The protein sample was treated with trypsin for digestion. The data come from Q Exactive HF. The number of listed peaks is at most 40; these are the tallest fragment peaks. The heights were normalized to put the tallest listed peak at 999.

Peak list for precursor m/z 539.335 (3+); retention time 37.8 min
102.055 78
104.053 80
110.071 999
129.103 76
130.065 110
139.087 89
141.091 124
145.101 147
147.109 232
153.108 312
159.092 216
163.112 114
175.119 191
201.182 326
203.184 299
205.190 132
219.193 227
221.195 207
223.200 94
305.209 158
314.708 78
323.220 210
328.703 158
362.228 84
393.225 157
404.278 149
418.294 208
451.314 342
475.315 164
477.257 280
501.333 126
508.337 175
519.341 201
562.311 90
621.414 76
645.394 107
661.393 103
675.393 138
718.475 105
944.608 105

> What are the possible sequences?
(+304.21)-LTHELPGIK(+304.21) (98%)

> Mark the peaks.
102.06 (imm(E)), 110.07 (imm(H)), 305.21 (intact tag), 328.70 (b3++), 393.23 (b4++), 418.29 (b1+), 451.31 (y1+), 501.33 (b2-H2O+), 519.34 (b2+), 621.41 (y3+), 718.48 (y4+)

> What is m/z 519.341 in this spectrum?
It is b2+ at m/z 519.341: the first 2 residues (LT), charge 1+.

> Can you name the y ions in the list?
y1, y3 and y4.